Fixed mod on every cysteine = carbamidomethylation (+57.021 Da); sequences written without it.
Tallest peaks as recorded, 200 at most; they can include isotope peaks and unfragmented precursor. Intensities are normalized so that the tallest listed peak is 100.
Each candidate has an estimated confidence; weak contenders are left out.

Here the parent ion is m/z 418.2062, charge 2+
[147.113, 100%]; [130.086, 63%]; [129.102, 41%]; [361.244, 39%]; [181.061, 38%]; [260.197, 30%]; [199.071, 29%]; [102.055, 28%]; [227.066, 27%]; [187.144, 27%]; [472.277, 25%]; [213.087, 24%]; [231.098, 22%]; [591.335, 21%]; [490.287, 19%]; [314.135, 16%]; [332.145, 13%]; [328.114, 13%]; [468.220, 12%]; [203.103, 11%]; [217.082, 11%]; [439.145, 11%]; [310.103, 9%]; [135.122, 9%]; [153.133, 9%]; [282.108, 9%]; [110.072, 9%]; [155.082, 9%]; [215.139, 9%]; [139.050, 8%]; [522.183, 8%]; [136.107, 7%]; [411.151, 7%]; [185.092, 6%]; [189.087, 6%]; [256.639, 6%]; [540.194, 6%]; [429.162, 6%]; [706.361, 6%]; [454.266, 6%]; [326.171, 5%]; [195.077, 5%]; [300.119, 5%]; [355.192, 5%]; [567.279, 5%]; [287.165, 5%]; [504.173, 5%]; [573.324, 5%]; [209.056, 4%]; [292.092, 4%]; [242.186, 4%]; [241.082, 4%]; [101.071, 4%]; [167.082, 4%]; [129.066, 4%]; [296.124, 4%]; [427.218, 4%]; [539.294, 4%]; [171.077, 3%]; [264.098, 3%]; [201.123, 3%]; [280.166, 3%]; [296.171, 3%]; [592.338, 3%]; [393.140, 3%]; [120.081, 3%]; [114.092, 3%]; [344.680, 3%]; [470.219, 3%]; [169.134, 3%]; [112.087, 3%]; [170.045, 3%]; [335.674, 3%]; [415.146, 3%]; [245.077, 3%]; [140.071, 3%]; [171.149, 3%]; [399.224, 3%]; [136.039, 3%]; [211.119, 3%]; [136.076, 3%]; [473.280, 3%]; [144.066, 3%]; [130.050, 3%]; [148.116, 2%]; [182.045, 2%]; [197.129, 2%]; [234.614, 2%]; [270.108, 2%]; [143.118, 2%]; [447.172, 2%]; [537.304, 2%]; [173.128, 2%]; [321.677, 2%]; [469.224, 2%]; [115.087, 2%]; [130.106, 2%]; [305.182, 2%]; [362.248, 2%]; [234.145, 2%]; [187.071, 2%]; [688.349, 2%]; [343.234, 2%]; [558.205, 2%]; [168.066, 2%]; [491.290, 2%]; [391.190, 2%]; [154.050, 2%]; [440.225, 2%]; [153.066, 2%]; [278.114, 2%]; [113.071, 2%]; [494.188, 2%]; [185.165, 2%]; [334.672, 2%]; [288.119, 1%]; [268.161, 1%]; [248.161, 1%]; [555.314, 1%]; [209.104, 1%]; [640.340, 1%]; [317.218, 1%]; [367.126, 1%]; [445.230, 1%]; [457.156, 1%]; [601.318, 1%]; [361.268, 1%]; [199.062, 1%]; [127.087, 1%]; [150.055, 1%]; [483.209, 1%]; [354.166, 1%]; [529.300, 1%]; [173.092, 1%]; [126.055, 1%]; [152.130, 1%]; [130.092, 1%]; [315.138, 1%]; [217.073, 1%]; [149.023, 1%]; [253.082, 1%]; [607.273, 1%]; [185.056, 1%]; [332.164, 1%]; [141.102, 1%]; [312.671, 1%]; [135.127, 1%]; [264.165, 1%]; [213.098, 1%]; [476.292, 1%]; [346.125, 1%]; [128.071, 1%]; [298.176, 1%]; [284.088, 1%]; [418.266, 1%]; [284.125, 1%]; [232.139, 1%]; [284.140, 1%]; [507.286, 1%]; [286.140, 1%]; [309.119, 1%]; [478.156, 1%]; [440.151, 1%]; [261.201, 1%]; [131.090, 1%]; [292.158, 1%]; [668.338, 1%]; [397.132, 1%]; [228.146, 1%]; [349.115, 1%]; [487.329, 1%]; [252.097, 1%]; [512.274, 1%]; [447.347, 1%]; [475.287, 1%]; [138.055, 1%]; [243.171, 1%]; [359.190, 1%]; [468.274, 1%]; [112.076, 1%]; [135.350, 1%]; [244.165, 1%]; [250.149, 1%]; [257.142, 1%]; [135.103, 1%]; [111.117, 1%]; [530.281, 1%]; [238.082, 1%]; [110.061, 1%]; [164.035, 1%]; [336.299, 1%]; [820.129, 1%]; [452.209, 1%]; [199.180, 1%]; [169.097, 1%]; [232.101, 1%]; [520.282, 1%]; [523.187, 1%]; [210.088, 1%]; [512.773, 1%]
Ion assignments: y1 = 147.113; y2 = 260.197; y3 = 361.244; y4 = 490.287; y5 = 591.335; y5++ = 296.171; y6 = 706.361; b2 = 245.077; b3 = 346.125; y1-H2O = 129.102; y1-NH3 = 130.086; y2-H2O = 242.186; y2-NH3 = 243.171; y3-H2O = 343.234; y4-H2O = 472.277; y5-H2O = 573.324; y5-H2O++ = 287.165; y6-H2O = 688.349; y6-H2O++ = 344.680; b2-H2O = 227.066; b3-H2O = 328.114; b4-H2O = 457.156; b5-H2O = 558.205; a1 = 102.055; a2 = 217.082; int TI-CO = 187.144; int TI-H2O = 197.129; int TE-CO = 203.103; int TE-H2O = 213.087; int TI = 215.139; int TE = 231.098; int TET-H2O = 314.135; int TET = 332.145; int TETI = 445.230; int DTET = 447.172; y1-NH3 isotope = 131.090; y1 isotope = 148.116; int TE isotope = 232.101; y2 isotope = 261.201; int TET-H2O isotope = 315.138; y3 isotope = 362.248; y4-H2O isotope = 473.280; y4 isotope = 491.290; y5 isotope = 592.338
Matches:
- EDTETIK 0.99
Chemical formula: C34H58N8O16
Mass error: +0.9 ppm
Intensity explained: 57%
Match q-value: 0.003
From protein: Glutamine--fructose-6-phosphate aminotransferase [isomerizing] 1 (Gfpt1, P47856)
Position in protein: 639-645
Residues the ladder does not order: none

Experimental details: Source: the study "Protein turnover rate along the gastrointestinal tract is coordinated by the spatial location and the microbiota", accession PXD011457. Sampled organism(s): Mus musculus. Epithelial cells were lysed in boiling SDS buffer, digested with LysC by FASP and fractionated by SAX into pH fractions. Mucus samples were prepared by FASP with guanidinium chloride. Analysis was by nanoLC-MS/MS on a Q Exactive. Conditions of this sample: treatment: germ-free. How were the ions fragmented? By HCD.